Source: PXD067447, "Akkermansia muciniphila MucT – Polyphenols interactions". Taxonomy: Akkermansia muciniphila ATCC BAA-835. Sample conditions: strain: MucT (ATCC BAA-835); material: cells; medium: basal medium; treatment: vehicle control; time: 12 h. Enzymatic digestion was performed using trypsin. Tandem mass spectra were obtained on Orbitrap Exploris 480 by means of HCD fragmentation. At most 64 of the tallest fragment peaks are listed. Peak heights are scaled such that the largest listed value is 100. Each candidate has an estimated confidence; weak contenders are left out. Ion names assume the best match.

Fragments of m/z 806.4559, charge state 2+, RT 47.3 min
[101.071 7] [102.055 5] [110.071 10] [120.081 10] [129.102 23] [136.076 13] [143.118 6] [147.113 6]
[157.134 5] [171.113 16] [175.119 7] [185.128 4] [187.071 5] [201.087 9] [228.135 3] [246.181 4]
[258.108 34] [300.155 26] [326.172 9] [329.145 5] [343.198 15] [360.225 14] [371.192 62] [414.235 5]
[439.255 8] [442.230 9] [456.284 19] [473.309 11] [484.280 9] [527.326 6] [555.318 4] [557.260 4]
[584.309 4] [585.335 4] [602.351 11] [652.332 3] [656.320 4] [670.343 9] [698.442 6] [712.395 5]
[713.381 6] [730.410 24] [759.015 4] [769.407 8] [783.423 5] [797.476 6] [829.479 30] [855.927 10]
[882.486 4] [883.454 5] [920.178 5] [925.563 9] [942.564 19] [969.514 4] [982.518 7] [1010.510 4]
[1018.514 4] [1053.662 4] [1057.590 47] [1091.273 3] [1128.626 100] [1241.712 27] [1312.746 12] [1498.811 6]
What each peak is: 147.113: y1; 246.181: y2; 360.225: y3; 473.309: y4; 602.351: y5; 730.410: y6; 829.479: y7; 942.564: y8; 1057.590: y9; 1128.626: y10; 1241.712: y11; 1312.746: y12; 1498.811: y14; 171.113: b2; 300.155: b3; 371.192: b4; 484.280: b5; 555.318: b6; 670.343: b7; 783.423: b8; 882.486: b9; 129.102: y1-18; 343.198: y3-17; 456.284: y4-17; 712.395: y6-18; 713.381: y6-17; 652.332: b7-18; 143.118: a2; 157.134: internal AI-28; 185.128: internal AI; 187.071: internal GE; 201.087: internal EA; 228.135: internal VQ; 258.108: internal QE; 101.071: immonium Q; 102.055: immonium E
ID: IGEAIADLVQELNVK (prob. 0.99)
Precursor mass error: +5.8 ppm | Bonds covered: 14 of 14 | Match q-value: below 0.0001 | Protein match: Cell division protein FtsA (Amuc_1101, B2UR42) | Protein positions: 36-50 | Protein's organism: Akkermansia muciniphila | Observed mass: 1610.897 Da